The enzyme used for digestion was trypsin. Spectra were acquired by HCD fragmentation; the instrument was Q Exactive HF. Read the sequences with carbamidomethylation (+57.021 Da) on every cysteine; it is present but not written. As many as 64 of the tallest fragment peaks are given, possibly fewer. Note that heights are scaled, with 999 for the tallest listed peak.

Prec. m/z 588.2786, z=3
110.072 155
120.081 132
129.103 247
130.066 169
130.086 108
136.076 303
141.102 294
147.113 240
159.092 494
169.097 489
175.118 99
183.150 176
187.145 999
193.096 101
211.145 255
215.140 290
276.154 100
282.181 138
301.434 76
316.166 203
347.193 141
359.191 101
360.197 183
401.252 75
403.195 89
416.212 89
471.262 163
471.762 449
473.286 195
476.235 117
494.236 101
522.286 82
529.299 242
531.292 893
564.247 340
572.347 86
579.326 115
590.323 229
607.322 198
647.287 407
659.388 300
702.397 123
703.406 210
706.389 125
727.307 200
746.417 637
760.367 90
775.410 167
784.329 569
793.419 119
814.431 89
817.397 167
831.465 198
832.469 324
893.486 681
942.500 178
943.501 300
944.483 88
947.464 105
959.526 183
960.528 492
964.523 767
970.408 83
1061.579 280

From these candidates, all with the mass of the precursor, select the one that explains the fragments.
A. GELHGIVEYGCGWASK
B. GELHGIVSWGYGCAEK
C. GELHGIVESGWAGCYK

GELHGIVSWGYGCAEK (B). Matched b and y ions by option: 4 for A, 11 for B and 5 for C.

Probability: 99%
Labelled peaks: 147.113 -> y1 +K, 276.154 -> y2 +E, 347.193 -> y3 +A, 564.247 -> y5 +GC, 727.307 -> y6 +Y, 784.329 -> y7 +G, 970.408 -> y8 +W, 494.236 -> b5, 607.322 -> b6 +I, 706.389 -> b7 +V, 793.419 -> b8 +S, 129.103 -> y1-H2O, 130.086 -> y1-NH3, 130.066 -> y2-NH3++, 775.410 -> b8-H2O, 579.326 -> a6, 110.072 -> Imm-H, 136.076 -> Imm-Y, 159.092 -> Imm-W